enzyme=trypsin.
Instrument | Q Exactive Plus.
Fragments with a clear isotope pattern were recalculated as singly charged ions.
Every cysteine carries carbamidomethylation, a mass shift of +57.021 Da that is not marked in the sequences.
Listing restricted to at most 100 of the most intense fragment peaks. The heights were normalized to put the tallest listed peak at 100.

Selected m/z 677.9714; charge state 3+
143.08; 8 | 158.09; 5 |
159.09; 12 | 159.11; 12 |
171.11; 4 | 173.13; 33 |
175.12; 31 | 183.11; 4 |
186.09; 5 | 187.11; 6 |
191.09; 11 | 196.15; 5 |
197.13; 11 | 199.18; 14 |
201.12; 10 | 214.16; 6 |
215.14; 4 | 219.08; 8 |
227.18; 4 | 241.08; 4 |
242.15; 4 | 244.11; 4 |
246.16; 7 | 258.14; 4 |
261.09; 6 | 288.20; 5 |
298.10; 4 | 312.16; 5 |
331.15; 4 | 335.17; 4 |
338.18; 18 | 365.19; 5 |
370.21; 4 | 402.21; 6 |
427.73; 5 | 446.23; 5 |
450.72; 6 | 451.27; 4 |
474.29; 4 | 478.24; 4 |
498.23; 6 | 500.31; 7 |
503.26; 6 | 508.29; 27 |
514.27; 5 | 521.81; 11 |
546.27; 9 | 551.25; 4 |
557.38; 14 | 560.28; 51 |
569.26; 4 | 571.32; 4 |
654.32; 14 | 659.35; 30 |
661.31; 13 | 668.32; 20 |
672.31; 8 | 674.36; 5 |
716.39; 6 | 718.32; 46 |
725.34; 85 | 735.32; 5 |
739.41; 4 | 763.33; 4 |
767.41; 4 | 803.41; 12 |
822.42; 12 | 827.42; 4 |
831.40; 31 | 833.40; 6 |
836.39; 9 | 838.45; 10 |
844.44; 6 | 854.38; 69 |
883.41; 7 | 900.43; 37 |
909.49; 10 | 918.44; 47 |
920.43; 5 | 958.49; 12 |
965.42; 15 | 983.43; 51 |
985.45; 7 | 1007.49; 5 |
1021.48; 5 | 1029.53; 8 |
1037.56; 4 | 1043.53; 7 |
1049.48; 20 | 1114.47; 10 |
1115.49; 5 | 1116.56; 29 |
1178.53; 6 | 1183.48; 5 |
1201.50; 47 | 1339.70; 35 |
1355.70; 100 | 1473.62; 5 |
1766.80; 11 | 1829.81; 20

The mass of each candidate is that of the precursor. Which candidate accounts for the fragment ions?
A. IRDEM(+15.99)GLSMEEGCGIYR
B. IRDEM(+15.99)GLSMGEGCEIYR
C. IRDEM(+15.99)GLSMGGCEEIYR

A, i.e. IRDEM(+15.99)GLSMEEGCGIYR. How many b and y ions does each candidate match? 18 for A, 13 for B and 13 for C.

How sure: very strong, 99%
Peak annotations: 158.09 (y1-NH3), 171.11 (internal GL), 173.13 (internal LS-CO), 175.12 (y1), 183.11 (internal LS-H2O), 191.09 (internal SM-CO), 201.12 (internal LS), 219.08 (internal SM), 258.14 (internal GLS), 261.09 (internal ME), 331.15 (b5++), 338.18 (y2), 450.72 (b8-H2O++), 451.27 (y3), 508.29 (y4), 514.27 (b4), 654.32 (b6-CH4SO), 661.31 (b5), 668.32 (y5), 718.32 (b6), 725.34 (y6), 767.41 (b7-CH4SO), 803.41 (a7), 831.40 (b7), 854.38 (y7), 900.43 (b8-H2O), 918.44 (b8), 965.42 (y8-H2O), 983.43 (y8), 1021.48 (a9), 1049.48 (b9), 1114.47 (y9), 1178.53 (b10), 1183.48 (y10-H2O), 1201.50 (y10)